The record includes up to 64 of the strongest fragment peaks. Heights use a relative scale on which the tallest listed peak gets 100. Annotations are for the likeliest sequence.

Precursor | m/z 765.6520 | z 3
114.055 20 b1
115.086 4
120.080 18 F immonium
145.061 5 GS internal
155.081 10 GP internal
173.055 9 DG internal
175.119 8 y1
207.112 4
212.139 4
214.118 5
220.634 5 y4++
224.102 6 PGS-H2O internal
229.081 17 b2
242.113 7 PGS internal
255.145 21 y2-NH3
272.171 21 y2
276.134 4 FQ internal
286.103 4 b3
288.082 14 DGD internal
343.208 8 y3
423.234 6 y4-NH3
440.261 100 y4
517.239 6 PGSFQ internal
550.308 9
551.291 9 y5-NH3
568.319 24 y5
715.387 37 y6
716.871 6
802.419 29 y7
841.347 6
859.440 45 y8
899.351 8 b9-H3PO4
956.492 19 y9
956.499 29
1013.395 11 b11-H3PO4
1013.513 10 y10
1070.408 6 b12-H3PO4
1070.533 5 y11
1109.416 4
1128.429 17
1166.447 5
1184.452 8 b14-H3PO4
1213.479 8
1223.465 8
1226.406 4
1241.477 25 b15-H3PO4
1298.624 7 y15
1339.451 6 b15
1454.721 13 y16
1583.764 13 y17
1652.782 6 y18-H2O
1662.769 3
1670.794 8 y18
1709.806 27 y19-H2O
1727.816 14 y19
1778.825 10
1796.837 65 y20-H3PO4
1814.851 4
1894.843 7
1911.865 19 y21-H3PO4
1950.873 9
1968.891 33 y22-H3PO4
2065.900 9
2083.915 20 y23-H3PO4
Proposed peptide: (+42.01)-ADGDS(+79.97)GSERGGGGGGPGSFQPAPR [low, 60%] / (+42.01)-ADGDSGS(+79.97)ERGGGGGGPGSFQPAPR [low, 40%]
These differ only in where the modification sits.
Measured neutral mass: 2293.934 Da

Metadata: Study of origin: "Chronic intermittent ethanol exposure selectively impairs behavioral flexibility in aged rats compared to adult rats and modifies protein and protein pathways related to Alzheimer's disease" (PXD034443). Sampled organism(s): Rattus norvegicus. Experimental condition: material: hippocampus; time: aged (70 weeks old at start); extract: phosphopeptide enrichment; tmt mix: ethanol gavage and water gavage rats; fraction: 11. The digest was prepared with trypsin. Mass spectrometer: Q Exactive HF.